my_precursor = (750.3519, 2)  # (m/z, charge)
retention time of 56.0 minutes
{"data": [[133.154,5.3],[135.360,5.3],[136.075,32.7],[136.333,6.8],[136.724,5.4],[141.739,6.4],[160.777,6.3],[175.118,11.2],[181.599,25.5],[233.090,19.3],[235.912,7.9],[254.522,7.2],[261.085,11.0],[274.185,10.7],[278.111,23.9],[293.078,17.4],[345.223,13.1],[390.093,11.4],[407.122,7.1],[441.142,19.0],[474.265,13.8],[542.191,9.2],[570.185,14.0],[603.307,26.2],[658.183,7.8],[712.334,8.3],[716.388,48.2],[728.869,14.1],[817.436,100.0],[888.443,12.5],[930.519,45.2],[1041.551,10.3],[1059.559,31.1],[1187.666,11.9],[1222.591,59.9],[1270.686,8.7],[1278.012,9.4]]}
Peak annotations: 175.118 y1, 274.185 y2, 345.223 y3, 474.265 y4, 603.307 y5, 716.388 y6, 817.436 y7, 930.519 y8, 1059.559 y9, 1222.591 y10, 278.111 b2, 441.142 b3, 570.185 b4, 1041.551 y9-H2O, 261.085 b2-NH3, 542.191 a4, 293.078 internal M[Dioxidation]E, 407.122 internal NM[Dioxidation]E, 136.075 imm. Y
What it could be:
- YNM[Dioxidation]ELTLEEAVR	90%
Modified residues: dioxidation on M3; Formula: C63H102N16O24S; Calculated mass: 1498.6974 Da; Matched intensity: 74%; Cleavages seen: 10 of 11; Observed mass: 1498.689 Da; Stretches of unproven order: Y1-N2

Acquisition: Digestion: trypsin. Acquired on Orbitrap Fusion Lumos with HCD.